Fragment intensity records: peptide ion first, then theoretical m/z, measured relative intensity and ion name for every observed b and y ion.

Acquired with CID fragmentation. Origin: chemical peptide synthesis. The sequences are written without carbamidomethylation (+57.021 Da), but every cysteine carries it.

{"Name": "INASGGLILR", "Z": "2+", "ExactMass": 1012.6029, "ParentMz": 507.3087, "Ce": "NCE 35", "mass_to_charge": [175.1190, 228.1343, 286.2000, 288.2030, 299.1714, 358.2267, 386.2034, 393.7452, 401.2871, 443.2249, 450.7667, 500.2463, 514.3712, 571.3926, 613.3304, 628.4141, 715.4461, 726.4145, 786.4832, 839.4985, 900.5261], "y": [3, 42, 1, 12, 24, 2, 11, 7, 15, 4, 11, 2, 5, 14, 5, 55, 62, 6, 100, 5, 13], "ion": ["y1", "b2", "y5++", "y2", "b3", "y7++", "b4", "y8++", "y3", "b5", "y9++", "b6", "y4", "y5", "b7", "y6", "y7", "b8", "y8", "b9", "y9"]}

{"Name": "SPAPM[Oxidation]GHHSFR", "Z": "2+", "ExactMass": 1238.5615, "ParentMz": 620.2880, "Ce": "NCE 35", "mass_to_charge": [175.1190, 185.0921, 256.1292, 322.1874, 342.1722, 409.2194, 416.1819, 444.2007, 459.6980, 492.7271, 500.2173, 528.2456, 533.2322, 546.2783, 576.7720, 683.3372, 694.2977, 740.3587, 831.3566, 887.3941, 918.3887, 984.4468, 1055.4840, 1065.4570, 1152.5367], "y": [3, 3, 4, 1, 1, 10, 2, 2, 1, 100, 3, 93, 2, 14, 15, 3, 3, 8, 5, 2, 2, 17, 6, 5, 1], "ion": ["y1", "b2", "b3", "y2", "y5++", "y3", "b8++", "y7++", "b9++", "y8++", "b5", "y9++", "b10++", "y4", "y10++", "y5", "b7", "y6", "b8", "y7", "b9", "y8", "y9", "b10", "y10"]}

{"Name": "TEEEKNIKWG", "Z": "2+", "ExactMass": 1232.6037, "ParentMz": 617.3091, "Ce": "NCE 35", "mass_to_charge": [231.0975, 262.1186, 309.1425, 309.1739, 360.1401, 366.1639, 373.2214, 390.2136, 422.7060, 437.7427, 486.7535, 489.1827, 502.2640, 503.2976, 579.7931, 617.2777, 617.3406, 731.3206, 745.4355, 844.4047, 874.4781, 972.4996, 1003.5208, 1132.5634], "y": [18, 34, 1, 1, 7, 1, 2, 18, 1, 2, 3, 11, 19, 5, 100, 1, 1, 10, 15, 54, 13, 57, 18, 1], "ion": ["b2", "y2", "b5++", "y5++", "b3", "b6++", "y6++", "y3", "b7++", "y7++", "b8++", "b4", "y8++", "y4", "b9++", "b5", "y5", "b6", "y6", "b7", "y7", "b8", "y8", "y9"]}

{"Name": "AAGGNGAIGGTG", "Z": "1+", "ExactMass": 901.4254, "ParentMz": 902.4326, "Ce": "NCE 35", "mass_to_charge": [257.1244, 291.1299, 371.1674, 404.2140, 428.1888, 475.2511, 499.2259, 532.2725, 612.3100, 646.3155, 669.3315, 703.3369, 726.3529, 760.3584, 827.4006, 831.3955], "y": [1, 1, 2, 11, 5, 7, 17, 16, 99, 11, 28, 17, 27, 100, 76, 6], "ion": ["b4", "y4", "b5", "y5", "b6", "y6", "b7", "y7", "b8", "y8", "b9", "y9", "b10", "y10", "b11", "y11"]}

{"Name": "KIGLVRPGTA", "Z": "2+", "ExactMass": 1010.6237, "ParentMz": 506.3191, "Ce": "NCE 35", "mass_to_charge": [191.1026, 242.1863, 248.1241, 251.1426, 256.1837, 299.2078, 334.2343, 345.1768, 357.2189, 382.7607, 411.2714, 412.2918, 442.2716, 461.7953, 501.2780, 511.3603, 600.3464, 667.4614, 713.4304, 764.5141, 770.4519, 821.5356, 883.5359, 922.5833], "y": [1, 6, 1, 1, 1, 1, 1, 5, 1, 1, 1, 5, 3, 9, 2, 2, 22, 7, 5, 1, 100, 1, 53, 1], "ion": ["y2", "b2", "y3", "y5++", "b5++", "b3", "b6++", "y4", "y7++", "b7++", "b8++", "b4", "y9++", "b9++", "y5", "b5", "y6", "b6", "y7", "b7", "y8", "b8", "y9", "b9"]}

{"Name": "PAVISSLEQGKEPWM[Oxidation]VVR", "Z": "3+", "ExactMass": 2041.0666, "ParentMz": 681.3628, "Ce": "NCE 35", "mass_to_charge": [260.6492, 268.1656, 274.1874, 373.2558, 381.2496, 402.2153, 466.7366, 468.2816, 520.2912, 530.7841, 555.3137, 620.3326, 623.3240, 668.3978, 668.8590, 706.3705, 744.3874, 761.8986, 787.9034, 797.4404, 803.4233, 835.4163, 884.9506, 925.4989, 932.4658, 934.4847, 973.0142, 982.5204, 1060.5608, 1110.6154, 1117.5823, 1239.6580, 1245.6409, 1374.6835, 1487.7675], "y": [1, 40, 3, 4, 20, 20, 2, 11, 6, 5, 6, 35, 27, 11, 11, 5, 29, 2, 83, 8, 59, 3, 3, 9, 28, 6, 100, 4, 2, 7, 6, 7, 2, 1, 1], "ion": ["y4++", "b3", "y2", "y3", "b4", "y6++", "y7++", "b5", "y4", "y8++", "b6", "b12++", "y10++", "b7", "b13++", "y5", "y12++", "b14++", "y13++", "b8", "y6", "b15++", "b16++", "b9", "y7", "b17++", "y17++", "b10", "y8", "b11", "y9", "b12", "y10", "y11", "y12"]}

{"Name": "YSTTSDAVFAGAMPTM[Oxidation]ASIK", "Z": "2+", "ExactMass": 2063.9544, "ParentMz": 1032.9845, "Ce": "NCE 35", "mass_to_charge": [347.2289, 352.1503, 418.2660, 453.1980, 540.2300, 547.2726, 565.3014, 655.2570, 666.3491, 670.3411, 726.2941, 763.3731, 763.4019, 825.3625, 857.4130, 894.4423, 907.9368, 951.4528, 965.4794, 972.4309, 1022.5009, 1043.4680, 1093.5381, 1100.4895, 1171.5266, 1240.6064, 1302.5671, 1339.6748, 1399.6199, 1410.7119, 1500.6675, 1525.7389, 1612.7710, 1647.7029, 1713.8186, 1718.7400, 1805.7721, 1901.8983, 1918.8561], "y": [2, 1, 2, 1, 1, 1, 1, 3, 1, 1, 2, 93, 93, 14, 1, 55, 3, 2, 22, 10, 73, 5, 54, 7, 22, 100, 37, 19, 1, 10, 1, 5, 4, 2, 1, 5, 2, 1, 3], "ion": ["y3", "b3", "y4", "b4", "b5", "y11++", "y5", "b6", "y6", "y13++", "b7", "y15++", "y7", "b8", "y17++", "y8", "y18++", "y19++", "y9", "b9", "y10", "b10", "y11", "b11", "b12", "y12", "b13", "y13", "b14", "y14", "b15", "y15", "y16", "b16", "y17", "b17", "b18", "y19", "b19"]}

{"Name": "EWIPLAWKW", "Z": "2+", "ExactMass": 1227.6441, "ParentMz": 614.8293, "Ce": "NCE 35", "mass_to_charge": [205.0972, 316.1292, 333.1921, 352.2000, 400.7263, 429.2133, 457.2683, 512.7844, 519.2714, 526.2660, 550.3080, 590.3085, 639.3501, 703.3926, 710.3872, 800.4454, 896.4665, 913.5294, 1024.5615, 1099.6088], "y": [4, 13, 35, 1, 26, 10, 5, 1, 20, 1, 1, 12, 1, 2, 3, 100, 19, 7, 4, 1], "ion": ["y1", "b2", "y2", "y5++", "y6++", "b3", "y7++", "b8++", "y3", "b4", "y8++", "y4", "b5", "y5", "b6", "y6", "b7", "y7", "b8", "y8"]}